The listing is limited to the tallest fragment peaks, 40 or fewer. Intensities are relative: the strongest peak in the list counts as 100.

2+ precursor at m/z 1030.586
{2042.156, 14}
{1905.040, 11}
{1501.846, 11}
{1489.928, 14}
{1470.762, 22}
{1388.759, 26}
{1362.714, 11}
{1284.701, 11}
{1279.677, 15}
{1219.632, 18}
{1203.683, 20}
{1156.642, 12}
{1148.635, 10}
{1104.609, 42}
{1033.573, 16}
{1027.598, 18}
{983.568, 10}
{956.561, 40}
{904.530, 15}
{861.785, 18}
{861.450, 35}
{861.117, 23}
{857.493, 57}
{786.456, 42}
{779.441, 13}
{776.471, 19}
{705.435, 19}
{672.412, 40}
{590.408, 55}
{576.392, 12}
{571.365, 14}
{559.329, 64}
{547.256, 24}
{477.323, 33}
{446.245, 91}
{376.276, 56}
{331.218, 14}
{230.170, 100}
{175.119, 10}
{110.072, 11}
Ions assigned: tag ion 230.170, b1 331.218, y1 376.276, b2 446.245, y2 477.323, b3 559.329, y3 590.408, b4 672.412, y4 705.435, y5 776.471, b5 786.456, b6 857.493, y6 904.530, b7 956.561, b8 1027.598, y7 1033.573, y8 1104.609, b9 1156.642, y9 1203.683, b10 1284.701, y11 1388.759, b12 1470.762, y12 1501.846
Hits:
1. [+229.1629]-TDLINAVAEQADLTK[+229.1629] (confidence 0.99)
Elemental formula: C84[13C]8H156N20[15N]2O30
Calculated monoisotopic mass: 2059.1567 Da
Matched intensity: 76%
Taxon: Staphylococcus aureus
Measured neutral mass: 2059.157 Da
Residues the ladder does not order: none

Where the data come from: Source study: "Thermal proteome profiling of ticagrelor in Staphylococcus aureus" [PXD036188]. Species sampled: Staphylococcus aureus. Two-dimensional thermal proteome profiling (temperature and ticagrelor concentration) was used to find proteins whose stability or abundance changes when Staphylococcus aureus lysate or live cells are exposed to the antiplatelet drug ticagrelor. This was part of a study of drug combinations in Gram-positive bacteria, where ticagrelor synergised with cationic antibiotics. Sample conditions: tmt mix: ticagrelor doses and temperatures (2D thermal proteome profiling). The protein sample was treated with trypsin for digestion. Mass spectrometer: Q Exactive.